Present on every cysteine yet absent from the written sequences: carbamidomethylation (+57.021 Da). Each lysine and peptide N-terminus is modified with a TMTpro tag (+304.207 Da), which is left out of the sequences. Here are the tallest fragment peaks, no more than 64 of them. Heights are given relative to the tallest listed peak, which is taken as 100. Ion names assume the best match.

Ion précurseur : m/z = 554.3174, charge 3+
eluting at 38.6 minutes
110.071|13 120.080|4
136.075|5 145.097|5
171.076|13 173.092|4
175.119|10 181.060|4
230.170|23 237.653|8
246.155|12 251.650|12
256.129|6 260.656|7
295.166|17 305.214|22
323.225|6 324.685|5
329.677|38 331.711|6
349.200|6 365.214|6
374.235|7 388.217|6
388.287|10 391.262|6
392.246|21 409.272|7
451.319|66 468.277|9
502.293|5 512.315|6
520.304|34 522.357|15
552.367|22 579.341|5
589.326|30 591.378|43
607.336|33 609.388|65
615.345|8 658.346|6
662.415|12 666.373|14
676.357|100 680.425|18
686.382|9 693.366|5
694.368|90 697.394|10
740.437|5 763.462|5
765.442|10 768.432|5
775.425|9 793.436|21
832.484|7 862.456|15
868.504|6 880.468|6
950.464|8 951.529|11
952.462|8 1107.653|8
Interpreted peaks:
451.319	y1 +K
552.367	y2 +T
609.388	y3 +G
680.425	y4 +A
868.504	y6 +ST
392.246	b1 +S
520.304	b2 +Q
607.336	b3 +S
694.368	b4 +S
793.436	b5 +V
880.468	b6 +S
591.378	y3-H2O
662.415	y4-H2O
331.711	y4-H2O++
763.462	y5-H2O
502.293	b2-H2O
589.326	b3-H2O
676.357	b4-H2O
775.425	b5-H2O
862.456	b6-H2O
579.341	a3
666.373	a4
765.442	a5
145.097	int TA-CO
173.092	int TA
305.214	intact tag
Proposed peptides:
- SQSSVSTAGTK | 99%
Chemical formula: C57[13C]14H123N15[15N]4O25
Theoretical neutral mass: 1659.9289 Da
Precursor error: +0.9 ppm
Intensity explained: 66%
Cleavages seen: 10 of 10
Source protein: DNA topoisomerase 2-alpha (Top2a, Q01320)
Residues: 1419-1429
Order not shown by the fragments: none

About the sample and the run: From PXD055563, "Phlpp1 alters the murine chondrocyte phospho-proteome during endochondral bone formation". Species sampled: Mus musculus. Sample conditions: material: chondrocytes; extract: total protein (unenriched); fraction: 05. The proteins were cleaved with trypsin. The spectra were recorded on Orbitrap Fusion Lumos.